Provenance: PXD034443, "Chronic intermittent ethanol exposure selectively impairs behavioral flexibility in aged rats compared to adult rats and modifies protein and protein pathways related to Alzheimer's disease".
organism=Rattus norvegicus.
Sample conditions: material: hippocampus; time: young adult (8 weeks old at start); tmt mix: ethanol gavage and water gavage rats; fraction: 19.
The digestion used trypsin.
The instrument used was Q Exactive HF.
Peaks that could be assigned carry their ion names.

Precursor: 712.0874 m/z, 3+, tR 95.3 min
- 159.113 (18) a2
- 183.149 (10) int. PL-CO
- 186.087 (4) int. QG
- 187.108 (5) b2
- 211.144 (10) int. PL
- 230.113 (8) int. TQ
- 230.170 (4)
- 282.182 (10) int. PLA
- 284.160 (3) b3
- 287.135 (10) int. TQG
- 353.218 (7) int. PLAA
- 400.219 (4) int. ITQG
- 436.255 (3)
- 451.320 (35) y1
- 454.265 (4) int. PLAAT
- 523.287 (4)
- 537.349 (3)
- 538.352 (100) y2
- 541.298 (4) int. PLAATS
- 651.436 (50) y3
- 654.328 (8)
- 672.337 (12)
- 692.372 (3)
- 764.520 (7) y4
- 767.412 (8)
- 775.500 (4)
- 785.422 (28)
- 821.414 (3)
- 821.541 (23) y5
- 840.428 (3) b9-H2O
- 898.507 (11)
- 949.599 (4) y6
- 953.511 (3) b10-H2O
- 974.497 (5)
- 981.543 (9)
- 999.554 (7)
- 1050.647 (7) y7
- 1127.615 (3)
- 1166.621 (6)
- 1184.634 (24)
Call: SVPLAATSMLITQGLISK[TMTpro]
ID confidence: very high, 99%
PTMs: a TMTpro tag on K18 | Share of listed intensity explained: 69% | Cleavages seen: 9 of 17 | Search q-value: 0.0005 | Species: Rattus norvegicus | Measured neutral mass: 2133.240 Da